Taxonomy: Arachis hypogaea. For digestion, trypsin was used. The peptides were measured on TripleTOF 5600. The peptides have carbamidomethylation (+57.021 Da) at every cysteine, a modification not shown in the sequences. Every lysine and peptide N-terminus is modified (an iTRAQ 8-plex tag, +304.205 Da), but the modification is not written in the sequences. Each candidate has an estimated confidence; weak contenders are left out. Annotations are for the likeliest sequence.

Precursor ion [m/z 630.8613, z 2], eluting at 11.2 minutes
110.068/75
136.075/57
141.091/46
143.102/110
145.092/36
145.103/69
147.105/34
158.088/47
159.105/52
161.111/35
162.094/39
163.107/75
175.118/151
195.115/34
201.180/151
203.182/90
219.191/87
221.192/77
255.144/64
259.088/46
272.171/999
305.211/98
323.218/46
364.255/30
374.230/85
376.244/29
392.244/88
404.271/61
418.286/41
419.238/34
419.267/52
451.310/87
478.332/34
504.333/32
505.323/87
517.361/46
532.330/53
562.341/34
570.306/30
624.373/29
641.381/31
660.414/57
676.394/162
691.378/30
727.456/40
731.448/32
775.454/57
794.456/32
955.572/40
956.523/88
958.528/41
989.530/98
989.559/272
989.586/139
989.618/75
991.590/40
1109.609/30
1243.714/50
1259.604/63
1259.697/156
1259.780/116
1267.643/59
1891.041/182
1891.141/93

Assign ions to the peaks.
175.118 is y1 +R; 272.171 is y2 +P; 392.244 is b1 +S; 505.323 is b2 +L; 562.341 is b3 +G; 676.394 is b4 +N; 775.454 is b5 +V; 989.559 is b7 +VD; 255.144 is y2-17; 364.255 is a1; 305.211 is whole tag

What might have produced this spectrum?
SLGNVVDPR
Match probability: 99%

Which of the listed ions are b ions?
b1, b2, b3, b4, b5 and b7.

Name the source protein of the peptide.
isoleucine--tRNA ligase (Ahy_B09g095869, A0A444XGX6), residues 754 to 762 (other genes whose proteins hold it: 1).

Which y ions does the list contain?
y1 and y2.